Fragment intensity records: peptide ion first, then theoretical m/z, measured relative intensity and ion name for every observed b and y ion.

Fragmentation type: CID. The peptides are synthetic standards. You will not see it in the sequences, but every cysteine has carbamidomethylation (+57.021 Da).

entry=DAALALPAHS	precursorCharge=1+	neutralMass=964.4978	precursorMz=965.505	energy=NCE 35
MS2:
371.193,"2" b4
411.199,"89" y4
442.230,"12" b5
524.283,"15" y5
555.314,"15" b6
595.320,"10" y6
652.366,"4" b7
708.404,"8" y7
723.404,"6" b8
779.441,"7" y8
850.478,"17" y9
860.462,"100" b9
END

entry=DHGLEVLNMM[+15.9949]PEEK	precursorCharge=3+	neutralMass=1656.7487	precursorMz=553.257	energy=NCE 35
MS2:
251.629,"21" y4++
276.155,"8" y2
325.147,"8" y5++
326.158,"5" b6++
382.701,"42" b7++
390.667,"13" y6++
423.199,"3" b4
439.722,"21" b8++
447.688,"58" y7++
502.251,"100" y4
504.230,"29" y8++
505.242,"55" b9++
578.760,"79" b10++
649.286,"55" y5
651.310,"74" b6
691.808,"5" b12++
756.329,"18" b13++
764.394,"34" b7
780.327,"42" y6
878.437,"29" b8
894.370,"53" y7
1009.477,"8" b9
END

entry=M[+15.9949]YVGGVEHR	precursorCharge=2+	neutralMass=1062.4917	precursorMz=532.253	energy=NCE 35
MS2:
175.119,"8" y1
299.159,"2" y5++
311.106,"27" b2
312.178,"21" y2
377.204,"11" y7++
410.174,"58" b3
441.220,"17" y3
445.197,"4" b8++
458.735,"4" y8++
467.196,"4" b4
524.217,"38" b5
540.289,"2" y4
597.310,"14" y5
623.286,"4" b6
654.332,"100" y6
752.328,"5" b7
753.400,"44" y7
889.387,"7" b8
916.464,"2" y8
END

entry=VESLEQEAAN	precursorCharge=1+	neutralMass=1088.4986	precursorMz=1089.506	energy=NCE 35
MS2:
532.236,"3" y5
558.277,"2" b5
661.279,"3" y6
686.336,"7" b6
774.363,"2" y7
815.378,"19" b7
861.395,"5" y8
886.415,"38" b8
957.452,"100" b9
990.437,"1" y9
END